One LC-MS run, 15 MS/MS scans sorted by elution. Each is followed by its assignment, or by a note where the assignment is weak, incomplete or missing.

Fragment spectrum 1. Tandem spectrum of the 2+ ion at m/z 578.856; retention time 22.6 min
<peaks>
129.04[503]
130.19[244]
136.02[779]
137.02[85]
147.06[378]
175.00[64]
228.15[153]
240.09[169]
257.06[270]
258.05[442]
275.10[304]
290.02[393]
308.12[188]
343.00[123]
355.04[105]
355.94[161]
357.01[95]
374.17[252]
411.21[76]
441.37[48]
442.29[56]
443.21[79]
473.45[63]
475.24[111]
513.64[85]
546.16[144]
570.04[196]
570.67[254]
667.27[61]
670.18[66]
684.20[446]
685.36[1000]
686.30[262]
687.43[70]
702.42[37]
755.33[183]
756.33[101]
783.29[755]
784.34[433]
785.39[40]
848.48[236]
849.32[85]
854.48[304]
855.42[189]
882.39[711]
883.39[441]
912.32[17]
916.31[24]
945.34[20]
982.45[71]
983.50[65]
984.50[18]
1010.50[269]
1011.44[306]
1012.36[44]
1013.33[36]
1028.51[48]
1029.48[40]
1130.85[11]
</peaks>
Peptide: IRELTAVVQK
Estimated confidence: 35%
Runners-up: QNTVIQVVKK, probability 25%
Different peptides fit this precursor.
Peak labels under the best match: 129.04 -> y_1-H2O | 147.06 -> y_1 | 257.06 -> y_2-H2O | 258.05 -> y_2-NH3 | 275.10 -> y_2 | 374.17 -> y_3 | 570.04 -> precursor-H2O++ | 667.27 -> b_6-NH3 | 684.20 -> b_6 | 783.29 -> b_7 | 784.34 -> b_7 iso1 | 882.39 -> b_8 | 883.39 -> b_8 iso1 | 982.45 -> a_9 | 1010.50 -> b_9

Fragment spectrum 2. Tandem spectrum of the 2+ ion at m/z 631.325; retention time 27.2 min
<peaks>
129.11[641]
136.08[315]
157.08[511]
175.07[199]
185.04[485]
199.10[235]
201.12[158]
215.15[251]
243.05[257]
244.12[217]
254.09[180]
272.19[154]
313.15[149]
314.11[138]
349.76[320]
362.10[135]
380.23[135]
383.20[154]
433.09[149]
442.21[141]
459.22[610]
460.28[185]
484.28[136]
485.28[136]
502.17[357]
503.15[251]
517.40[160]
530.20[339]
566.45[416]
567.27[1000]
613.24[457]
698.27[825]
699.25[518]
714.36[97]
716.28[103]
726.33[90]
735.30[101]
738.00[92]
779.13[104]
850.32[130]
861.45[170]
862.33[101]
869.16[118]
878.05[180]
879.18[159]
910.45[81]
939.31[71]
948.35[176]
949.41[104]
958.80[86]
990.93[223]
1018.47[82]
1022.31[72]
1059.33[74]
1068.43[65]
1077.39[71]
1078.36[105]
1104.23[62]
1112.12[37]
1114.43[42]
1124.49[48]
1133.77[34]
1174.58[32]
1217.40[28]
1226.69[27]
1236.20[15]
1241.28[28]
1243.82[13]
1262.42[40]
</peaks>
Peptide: ALESYPAAPNTK
Estimated confidence: 98%
Runners-up: nothing close
Peak labels: 129.11 -> y_1-H2O | 136.08 -> Imm-Y | 157.08 -> a_2 | 185.04 -> b_2 | 314.11 -> b_3 | 349.76 -> y_7++ | 362.10 -> y_3 | 383.20 -> b_4-H2O | 442.21 -> y_4-NH3 | 459.22 -> y_4 | 460.28 -> y_4 iso1 | 530.20 -> y_5 | 698.27 -> y_7 | 714.36 -> b_7-H2O | 861.45 -> y_8 | 862.33 -> y_8 iso1 | 948.35 -> y_9 | 949.41 -> y_9 iso1 | 1059.33 -> y_10-H2O | 1077.39 -> y_10

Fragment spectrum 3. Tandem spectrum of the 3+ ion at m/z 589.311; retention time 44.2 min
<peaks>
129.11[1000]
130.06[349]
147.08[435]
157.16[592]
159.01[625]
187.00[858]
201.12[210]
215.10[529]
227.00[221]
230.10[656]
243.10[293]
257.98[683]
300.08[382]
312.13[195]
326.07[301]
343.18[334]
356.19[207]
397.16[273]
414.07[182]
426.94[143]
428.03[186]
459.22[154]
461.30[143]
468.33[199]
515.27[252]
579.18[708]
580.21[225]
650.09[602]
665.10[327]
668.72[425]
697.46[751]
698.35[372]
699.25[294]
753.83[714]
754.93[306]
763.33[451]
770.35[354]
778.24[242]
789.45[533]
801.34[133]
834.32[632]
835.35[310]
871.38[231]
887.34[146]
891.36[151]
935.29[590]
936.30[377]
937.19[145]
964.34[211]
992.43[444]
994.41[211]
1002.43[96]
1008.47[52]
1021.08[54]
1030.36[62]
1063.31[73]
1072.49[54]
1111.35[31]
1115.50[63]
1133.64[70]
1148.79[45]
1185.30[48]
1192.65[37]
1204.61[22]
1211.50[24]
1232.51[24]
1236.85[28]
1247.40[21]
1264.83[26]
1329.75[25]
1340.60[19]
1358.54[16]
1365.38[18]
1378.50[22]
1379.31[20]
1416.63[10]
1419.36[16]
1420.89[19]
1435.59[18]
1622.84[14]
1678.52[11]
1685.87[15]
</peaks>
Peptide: no peptide assigned

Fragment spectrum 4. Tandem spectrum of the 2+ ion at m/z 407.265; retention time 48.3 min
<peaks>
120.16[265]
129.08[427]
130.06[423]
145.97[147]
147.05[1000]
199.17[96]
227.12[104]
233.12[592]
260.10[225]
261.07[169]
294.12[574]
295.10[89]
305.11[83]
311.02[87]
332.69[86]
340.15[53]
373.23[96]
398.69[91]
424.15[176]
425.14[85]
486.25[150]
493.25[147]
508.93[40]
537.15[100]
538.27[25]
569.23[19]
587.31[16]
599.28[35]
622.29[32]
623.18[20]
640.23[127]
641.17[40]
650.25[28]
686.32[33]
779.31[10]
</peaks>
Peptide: unknown

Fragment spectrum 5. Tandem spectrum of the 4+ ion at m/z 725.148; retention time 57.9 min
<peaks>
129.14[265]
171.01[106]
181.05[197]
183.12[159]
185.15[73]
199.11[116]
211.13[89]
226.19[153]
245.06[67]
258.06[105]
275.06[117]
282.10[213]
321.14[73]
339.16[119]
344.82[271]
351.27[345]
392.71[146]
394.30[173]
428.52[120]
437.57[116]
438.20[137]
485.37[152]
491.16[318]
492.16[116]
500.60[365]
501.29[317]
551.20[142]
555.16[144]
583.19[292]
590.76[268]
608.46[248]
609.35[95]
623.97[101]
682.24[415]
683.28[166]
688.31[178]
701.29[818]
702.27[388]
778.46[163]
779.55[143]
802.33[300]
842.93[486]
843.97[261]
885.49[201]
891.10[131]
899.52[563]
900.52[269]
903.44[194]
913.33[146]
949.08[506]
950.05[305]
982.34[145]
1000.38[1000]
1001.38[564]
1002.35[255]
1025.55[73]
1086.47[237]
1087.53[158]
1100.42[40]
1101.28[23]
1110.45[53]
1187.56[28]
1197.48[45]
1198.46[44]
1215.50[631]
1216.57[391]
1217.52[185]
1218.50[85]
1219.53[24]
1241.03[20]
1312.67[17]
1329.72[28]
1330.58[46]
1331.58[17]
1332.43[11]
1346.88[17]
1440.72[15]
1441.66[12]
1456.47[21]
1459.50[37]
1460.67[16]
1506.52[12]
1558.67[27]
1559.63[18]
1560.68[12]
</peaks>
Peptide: KPLPDHVSIVEPKDEIVPTTPISEQK at M+1
Estimated confidence: 90%
Runners-up: nothing close
Peak labels: 226.19 -> b_2 | 258.06 -> y_2-NH3 | 275.06 -> y_2 | 321.14 -> b_3-H2O | 339.16 -> b_3 | 344.82 -> b_6++ | 351.27 -> y_6++ | 394.30 -> b_7++ | 437.57 -> b_8++ | 491.16 -> y_4 | 492.16 -> y_4 iso1 | 500.60 -> y_9++ | 551.20 -> b_5 | 608.46 -> b_11++ | 688.31 -> b_6 | 701.29 -> y_6 | 702.27 -> y_6 iso1 | 778.46 -> b_14++ | 802.33 -> y_7 | 842.93 -> b_15++ | 891.10 -> y_24+++ or b_16-NH3++ | 899.52 -> b_16++ | 903.44 -> y_8 | 949.08 -> b_17++ | 982.34 -> y_9-H2O | 1000.38 -> y_9 | 1001.38 -> y_9 iso1 | 1086.47 -> b_10 | 1087.53 -> b_10 iso1 | 1187.56 -> a_11 | 1197.48 -> b_11-H2O | 1215.50 -> b_11 | 1216.57 -> b_11 iso1 | 1312.67 -> b_12 | 1440.72 -> b_13 | 1441.66 -> b_13 iso1

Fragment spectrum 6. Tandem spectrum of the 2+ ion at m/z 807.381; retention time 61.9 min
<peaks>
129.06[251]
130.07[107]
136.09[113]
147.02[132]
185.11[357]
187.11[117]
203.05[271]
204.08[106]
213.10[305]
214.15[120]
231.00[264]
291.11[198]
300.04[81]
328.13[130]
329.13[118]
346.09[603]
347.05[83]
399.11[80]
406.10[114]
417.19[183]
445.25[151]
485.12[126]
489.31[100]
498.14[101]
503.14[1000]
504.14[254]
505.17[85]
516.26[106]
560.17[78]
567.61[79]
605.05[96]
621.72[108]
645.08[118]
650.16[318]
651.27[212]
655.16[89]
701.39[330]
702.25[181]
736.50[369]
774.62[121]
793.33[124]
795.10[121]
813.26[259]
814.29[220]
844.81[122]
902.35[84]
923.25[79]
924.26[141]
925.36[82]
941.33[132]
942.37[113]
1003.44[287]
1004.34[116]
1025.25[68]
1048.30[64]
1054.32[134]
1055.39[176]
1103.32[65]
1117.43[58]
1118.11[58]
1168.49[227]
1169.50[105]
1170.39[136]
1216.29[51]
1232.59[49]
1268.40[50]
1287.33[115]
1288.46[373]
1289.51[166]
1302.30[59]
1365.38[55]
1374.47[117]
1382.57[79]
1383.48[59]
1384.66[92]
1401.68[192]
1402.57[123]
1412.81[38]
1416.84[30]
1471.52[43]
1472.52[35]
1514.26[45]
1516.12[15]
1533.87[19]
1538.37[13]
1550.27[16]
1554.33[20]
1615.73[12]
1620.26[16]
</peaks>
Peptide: TEDVNLQYFPDSGK at M+1
Estimated confidence: 90%
Runners-up: nothing close
Peak labels: 129.06 -> y_1-H2O | 136.09 -> Imm-Y | 147.02 -> y_1 | 187.11 -> y_2-NH3 | 203.05 -> a_2 | 204.08 -> y_2 | 213.10 -> b_2-H2O | 231.00 -> b_2 | 291.11 -> y_3 | 328.13 -> b_3-H2O | 346.09 -> b_3 | 406.10 -> y_4 | 417.19 -> a_4 | 445.25 -> b_4 | 485.12 -> y_5-H2O | 503.14 -> y_5 | 504.14 -> y_5 iso1 | 650.16 -> y_6 | 655.16 -> b_6-NH3 | 813.26 -> y_7 | 923.25 -> y_8-H2O | 941.33 -> y_8 | 1054.32 -> y_9 | 1168.49 -> y_10 | 1169.50 -> y_10 iso1 | 1382.57 -> y_12 | 1383.48 -> y_12 iso1

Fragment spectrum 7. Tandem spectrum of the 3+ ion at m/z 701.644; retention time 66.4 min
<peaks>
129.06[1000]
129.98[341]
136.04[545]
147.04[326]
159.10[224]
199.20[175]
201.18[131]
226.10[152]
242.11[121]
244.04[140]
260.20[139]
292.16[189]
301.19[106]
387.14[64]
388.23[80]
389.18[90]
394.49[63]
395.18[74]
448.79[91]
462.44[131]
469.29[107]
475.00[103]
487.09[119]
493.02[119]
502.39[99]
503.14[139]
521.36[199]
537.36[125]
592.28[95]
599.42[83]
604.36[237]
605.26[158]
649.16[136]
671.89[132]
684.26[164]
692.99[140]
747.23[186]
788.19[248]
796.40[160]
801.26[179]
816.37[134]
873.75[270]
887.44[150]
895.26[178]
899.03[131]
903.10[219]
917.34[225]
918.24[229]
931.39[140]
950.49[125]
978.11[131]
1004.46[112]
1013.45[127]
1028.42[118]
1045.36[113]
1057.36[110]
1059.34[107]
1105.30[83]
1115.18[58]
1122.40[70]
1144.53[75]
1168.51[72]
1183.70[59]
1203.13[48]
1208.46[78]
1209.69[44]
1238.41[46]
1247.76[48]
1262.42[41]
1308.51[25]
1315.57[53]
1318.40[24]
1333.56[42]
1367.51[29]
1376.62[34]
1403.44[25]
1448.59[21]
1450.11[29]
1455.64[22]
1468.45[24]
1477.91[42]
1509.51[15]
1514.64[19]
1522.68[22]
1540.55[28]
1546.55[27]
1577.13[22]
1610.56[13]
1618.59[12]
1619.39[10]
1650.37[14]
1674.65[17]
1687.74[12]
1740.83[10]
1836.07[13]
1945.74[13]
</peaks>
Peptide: GGDKYQMDYKEFESFMK
Estimated confidence: 95%
Runners-up: nothing close
Peak labels: 129.06 -> y_1-H2O | 136.04 -> Imm-Y | 147.04 -> y_1 | 394.49 -> y_6++ | 503.14 -> b_5-H2O | 649.16 -> b_6 | 788.19 -> y_6 | 796.40 -> b_13++ | 873.75 -> y_13++ | 895.26 -> b_8 | 917.34 -> y_7 | 1028.42 -> y_8-NH3 | 1045.36 -> y_8 | 1168.51 -> b_10-H2O | 1208.46 -> y_9 | 1315.57 -> b_11

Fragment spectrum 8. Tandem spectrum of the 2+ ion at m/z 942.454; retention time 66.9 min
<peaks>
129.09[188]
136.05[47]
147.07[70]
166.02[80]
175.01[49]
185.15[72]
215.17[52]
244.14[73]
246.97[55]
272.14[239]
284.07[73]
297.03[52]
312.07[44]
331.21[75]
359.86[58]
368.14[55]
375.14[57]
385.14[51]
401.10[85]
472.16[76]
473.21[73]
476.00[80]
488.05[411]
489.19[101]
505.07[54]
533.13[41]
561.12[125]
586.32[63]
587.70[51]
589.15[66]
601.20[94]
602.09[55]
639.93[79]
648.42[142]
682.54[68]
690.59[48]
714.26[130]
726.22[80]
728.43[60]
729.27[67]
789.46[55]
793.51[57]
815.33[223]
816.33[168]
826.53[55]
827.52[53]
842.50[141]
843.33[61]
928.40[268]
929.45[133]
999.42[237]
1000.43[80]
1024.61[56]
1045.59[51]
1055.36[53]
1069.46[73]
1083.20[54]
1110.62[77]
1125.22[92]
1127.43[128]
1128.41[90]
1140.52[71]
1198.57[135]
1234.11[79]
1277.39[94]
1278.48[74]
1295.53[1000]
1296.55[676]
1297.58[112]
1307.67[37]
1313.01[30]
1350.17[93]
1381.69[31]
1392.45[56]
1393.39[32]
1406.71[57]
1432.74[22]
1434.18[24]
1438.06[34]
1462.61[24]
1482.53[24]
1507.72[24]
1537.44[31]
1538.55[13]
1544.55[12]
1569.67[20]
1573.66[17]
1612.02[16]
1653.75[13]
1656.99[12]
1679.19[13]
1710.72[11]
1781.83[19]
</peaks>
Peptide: no confident match

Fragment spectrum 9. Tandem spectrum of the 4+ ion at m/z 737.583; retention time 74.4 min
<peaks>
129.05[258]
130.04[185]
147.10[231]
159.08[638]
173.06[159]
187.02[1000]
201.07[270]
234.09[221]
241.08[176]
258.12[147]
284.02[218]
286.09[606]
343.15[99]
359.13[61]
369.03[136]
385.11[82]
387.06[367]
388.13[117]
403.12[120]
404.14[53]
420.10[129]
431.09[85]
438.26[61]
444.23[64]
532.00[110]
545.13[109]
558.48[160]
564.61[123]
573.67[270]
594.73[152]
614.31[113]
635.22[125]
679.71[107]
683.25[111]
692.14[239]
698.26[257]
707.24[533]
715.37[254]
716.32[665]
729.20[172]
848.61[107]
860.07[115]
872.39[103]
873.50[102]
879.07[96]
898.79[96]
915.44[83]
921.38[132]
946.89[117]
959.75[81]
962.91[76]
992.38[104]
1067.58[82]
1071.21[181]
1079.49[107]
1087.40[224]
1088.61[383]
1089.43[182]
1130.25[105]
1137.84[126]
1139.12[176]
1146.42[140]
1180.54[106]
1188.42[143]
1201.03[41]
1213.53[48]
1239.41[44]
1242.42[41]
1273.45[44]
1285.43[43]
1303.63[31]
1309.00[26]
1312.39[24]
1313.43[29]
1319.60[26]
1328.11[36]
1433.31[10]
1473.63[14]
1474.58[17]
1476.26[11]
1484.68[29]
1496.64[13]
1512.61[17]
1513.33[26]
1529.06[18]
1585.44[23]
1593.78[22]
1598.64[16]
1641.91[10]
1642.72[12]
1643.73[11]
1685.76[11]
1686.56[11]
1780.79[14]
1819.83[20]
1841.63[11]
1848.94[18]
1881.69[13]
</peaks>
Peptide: none found

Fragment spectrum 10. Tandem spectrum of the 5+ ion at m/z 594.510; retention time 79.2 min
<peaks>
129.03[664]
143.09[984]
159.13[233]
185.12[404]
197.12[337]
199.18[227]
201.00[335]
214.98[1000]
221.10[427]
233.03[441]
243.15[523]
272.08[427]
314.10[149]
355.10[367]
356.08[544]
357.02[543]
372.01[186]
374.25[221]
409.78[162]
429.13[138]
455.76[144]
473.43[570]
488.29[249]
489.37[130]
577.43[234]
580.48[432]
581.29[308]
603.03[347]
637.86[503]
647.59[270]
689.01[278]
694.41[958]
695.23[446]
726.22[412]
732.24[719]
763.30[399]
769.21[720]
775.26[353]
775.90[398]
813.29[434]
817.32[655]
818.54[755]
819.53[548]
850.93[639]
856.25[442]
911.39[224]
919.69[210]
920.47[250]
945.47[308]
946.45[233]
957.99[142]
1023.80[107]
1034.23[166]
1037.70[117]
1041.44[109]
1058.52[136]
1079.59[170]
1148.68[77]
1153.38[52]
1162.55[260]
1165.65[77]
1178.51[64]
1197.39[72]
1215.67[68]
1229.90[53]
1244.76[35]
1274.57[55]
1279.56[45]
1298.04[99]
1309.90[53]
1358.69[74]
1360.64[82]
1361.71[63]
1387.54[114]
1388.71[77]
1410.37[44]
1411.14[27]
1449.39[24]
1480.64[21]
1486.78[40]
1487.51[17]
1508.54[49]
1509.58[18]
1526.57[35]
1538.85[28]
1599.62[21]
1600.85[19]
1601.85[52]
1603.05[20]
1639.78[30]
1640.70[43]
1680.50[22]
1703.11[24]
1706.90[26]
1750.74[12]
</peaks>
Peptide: AAELEMELNEHTLVIDTLKDVDQGRK at M+1
Estimated confidence: 90%
Runners-up: nothing close
Peak labels: 129.03 -> y_1-H2O | 143.09 -> b_2 | 272.08 -> b_3 | 473.43 -> y_8++ | 488.29 -> y_4 | 580.48 -> y_10++ | 603.03 -> y_5 | 637.86 -> y_11++ | 694.41 -> y_18+++ or y_12++ | 732.24 -> y_19+++ or b_13-H2O++ | 775.26 -> y_20+++ | 817.32 -> y_7 | 850.93 -> y_15++ | 919.69 -> y_16++ | 945.47 -> y_8 | 946.45 -> y_8 iso1 | 1041.44 -> y_18++ or y_9-NH3 | 1058.52 -> y_9 | 1162.55 -> y_20++ | 1274.57 -> y_11 | 1387.54 -> y_12 | 1388.71 -> y_12 iso1 | 1486.78 -> y_13

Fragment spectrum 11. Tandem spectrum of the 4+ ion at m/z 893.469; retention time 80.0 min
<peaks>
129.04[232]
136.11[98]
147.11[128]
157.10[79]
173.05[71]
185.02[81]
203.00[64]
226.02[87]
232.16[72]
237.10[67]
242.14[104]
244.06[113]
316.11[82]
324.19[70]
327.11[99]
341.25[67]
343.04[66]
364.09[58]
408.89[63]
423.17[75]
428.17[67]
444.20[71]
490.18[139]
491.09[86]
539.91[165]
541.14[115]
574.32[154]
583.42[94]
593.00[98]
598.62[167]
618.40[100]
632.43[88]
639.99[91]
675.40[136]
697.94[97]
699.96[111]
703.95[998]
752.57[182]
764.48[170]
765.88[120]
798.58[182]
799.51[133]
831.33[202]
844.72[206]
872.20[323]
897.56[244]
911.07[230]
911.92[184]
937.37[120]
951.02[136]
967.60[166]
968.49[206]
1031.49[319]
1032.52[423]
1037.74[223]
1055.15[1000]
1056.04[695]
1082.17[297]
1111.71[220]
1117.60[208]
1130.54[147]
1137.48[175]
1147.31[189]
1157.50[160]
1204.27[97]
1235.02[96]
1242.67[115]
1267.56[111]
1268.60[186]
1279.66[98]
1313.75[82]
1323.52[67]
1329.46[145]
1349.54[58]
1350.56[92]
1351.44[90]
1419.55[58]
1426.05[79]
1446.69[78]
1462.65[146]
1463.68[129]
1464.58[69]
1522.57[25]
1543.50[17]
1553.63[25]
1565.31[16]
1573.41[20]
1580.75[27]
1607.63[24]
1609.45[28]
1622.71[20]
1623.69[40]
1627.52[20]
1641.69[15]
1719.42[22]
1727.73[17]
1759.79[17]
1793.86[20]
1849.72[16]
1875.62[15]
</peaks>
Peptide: SDLQQQNITHIAIPPEAYNAVHVTGSPTTVAAVK
Estimated confidence: 90%
Runners-up: nothing close
Peak labels: 129.04 -> y_1-H2O | 136.11 -> Imm-Y | 147.11 -> y_1 | 185.02 -> b_2-H2O | 203.00 -> b_2 | 316.11 -> b_3 | 444.20 -> b_4 | 583.42 -> b_10++ | 639.99 -> b_11++ | 675.40 -> b_12++ | 703.95 -> y_21+++ | 1031.49 -> y_11 | 1055.15 -> y_21++ | 1111.71 -> y_22++ | 1130.54 -> y_12 | 1147.31 -> y_23++ | 1267.56 -> y_13 | 1313.75 -> y_26-H2O++ | 1462.65 -> b_13 | 1463.68 -> b_13 iso1

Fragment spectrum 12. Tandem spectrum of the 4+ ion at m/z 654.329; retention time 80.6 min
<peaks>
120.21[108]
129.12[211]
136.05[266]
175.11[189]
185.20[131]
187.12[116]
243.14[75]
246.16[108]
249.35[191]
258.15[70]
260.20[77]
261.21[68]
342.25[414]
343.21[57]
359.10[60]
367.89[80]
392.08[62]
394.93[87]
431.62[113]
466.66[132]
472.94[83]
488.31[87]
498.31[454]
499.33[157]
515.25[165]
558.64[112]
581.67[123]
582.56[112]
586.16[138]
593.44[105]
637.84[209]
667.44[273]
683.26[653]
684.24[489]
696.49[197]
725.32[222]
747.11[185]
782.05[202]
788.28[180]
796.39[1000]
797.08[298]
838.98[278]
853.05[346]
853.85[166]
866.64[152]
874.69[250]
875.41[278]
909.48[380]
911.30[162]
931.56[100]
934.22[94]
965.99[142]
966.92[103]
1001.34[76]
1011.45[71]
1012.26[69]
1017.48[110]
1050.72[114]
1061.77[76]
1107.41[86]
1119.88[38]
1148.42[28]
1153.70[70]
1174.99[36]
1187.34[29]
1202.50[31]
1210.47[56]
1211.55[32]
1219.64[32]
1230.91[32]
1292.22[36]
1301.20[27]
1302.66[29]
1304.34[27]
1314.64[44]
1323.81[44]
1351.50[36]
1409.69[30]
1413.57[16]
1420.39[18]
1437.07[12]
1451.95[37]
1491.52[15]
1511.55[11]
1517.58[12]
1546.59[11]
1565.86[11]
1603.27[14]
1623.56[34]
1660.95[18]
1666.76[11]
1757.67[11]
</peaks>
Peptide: none found

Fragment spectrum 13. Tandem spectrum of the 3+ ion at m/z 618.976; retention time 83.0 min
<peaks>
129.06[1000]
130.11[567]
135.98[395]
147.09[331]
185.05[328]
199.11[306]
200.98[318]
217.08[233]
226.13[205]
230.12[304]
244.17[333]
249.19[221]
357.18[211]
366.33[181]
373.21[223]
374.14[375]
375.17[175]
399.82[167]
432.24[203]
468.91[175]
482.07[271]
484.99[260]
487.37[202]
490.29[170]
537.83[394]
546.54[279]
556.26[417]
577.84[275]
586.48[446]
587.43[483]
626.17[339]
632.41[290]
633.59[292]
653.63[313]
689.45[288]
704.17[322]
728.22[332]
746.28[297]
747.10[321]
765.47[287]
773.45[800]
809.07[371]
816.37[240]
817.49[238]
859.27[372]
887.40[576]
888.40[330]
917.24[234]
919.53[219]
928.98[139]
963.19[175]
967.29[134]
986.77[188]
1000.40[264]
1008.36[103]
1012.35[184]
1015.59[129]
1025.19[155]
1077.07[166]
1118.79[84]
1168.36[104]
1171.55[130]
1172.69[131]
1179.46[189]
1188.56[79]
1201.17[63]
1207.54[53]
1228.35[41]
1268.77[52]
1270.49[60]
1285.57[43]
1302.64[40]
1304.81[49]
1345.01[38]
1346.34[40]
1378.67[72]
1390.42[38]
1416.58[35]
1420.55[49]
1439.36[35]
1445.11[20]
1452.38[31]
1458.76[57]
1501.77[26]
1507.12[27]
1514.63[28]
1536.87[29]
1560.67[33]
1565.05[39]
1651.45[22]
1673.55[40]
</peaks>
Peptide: none found

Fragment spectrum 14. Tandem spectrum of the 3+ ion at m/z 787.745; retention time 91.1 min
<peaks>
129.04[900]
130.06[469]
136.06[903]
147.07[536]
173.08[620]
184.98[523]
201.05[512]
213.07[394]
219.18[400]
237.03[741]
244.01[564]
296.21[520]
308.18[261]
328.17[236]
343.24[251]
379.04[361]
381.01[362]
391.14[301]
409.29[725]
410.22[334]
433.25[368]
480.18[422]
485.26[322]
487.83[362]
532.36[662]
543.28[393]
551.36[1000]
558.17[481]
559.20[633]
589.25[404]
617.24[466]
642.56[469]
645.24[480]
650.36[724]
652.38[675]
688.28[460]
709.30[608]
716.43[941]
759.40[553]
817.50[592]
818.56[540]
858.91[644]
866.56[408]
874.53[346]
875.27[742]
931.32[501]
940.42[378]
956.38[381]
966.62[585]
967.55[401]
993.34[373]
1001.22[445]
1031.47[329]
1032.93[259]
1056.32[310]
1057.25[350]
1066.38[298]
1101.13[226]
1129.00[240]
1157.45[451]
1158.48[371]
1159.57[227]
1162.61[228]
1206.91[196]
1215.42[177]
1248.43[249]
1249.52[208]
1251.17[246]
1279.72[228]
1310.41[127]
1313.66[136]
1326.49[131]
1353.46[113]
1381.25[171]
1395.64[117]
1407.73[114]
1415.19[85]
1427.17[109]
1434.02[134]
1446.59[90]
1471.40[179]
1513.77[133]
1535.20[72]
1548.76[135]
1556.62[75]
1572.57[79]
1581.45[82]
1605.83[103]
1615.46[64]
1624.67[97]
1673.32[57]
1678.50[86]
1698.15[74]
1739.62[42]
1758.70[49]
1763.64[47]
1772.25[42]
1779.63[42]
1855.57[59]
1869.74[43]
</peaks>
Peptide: SIVGKRDQFSEQQVNISPSNK
Estimated confidence: 90%
Runners-up: nothing close
Peak labels: 129.04 -> y_1-H2O | 147.07 -> y_1 | 173.08 -> a_2 | 201.05 -> b_2 | 379.04 -> b_7++ | 485.26 -> b_5 | 532.36 -> y_5 | 558.17 -> y_10++ | 645.24 -> y_6 | 688.28 -> b_12++ or y_18+++ | 759.40 -> y_7 | 858.91 -> b_15++ | 1031.47 -> b_9 or y_18++ | 1129.00 -> y_20-H2O++ or y_20-NH3++ | 1313.66 -> y_12-NH3 | 1605.83 -> y_14

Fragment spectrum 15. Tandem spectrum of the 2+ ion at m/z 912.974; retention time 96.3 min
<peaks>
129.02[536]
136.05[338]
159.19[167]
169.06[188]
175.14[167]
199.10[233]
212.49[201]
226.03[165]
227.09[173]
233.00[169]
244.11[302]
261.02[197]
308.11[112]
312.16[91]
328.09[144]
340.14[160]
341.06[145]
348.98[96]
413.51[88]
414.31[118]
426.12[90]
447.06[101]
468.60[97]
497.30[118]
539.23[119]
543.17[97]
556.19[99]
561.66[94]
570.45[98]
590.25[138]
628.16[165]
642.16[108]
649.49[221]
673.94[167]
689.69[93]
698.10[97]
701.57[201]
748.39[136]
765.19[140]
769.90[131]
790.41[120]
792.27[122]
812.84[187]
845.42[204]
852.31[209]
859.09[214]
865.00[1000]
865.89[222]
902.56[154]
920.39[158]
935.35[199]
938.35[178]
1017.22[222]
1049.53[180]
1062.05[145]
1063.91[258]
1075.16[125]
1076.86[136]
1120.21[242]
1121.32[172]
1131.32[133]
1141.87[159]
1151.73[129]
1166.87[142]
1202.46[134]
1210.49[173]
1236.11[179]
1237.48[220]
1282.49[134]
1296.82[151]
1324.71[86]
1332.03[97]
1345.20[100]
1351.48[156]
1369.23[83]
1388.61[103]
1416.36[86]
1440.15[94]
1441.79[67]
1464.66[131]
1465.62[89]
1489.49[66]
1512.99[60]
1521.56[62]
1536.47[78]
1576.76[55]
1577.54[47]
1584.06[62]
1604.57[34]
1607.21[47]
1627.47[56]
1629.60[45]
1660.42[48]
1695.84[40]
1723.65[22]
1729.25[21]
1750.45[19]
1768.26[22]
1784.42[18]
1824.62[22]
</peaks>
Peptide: unidentified

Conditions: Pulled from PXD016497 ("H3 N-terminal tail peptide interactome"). Species: Xenopus laevis. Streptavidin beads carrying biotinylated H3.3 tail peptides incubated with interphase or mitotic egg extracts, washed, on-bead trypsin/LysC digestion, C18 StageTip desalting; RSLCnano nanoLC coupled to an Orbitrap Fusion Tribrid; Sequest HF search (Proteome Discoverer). The sample: material: egg extract; extract: biotinylated H3.3 N-terminal tail peptide pull-down, streptavidin beads. Protease: trypsin. The method of fragmentation was HCD. Low-resolution MS/MS; allow 0.5 m/z on fragment masses.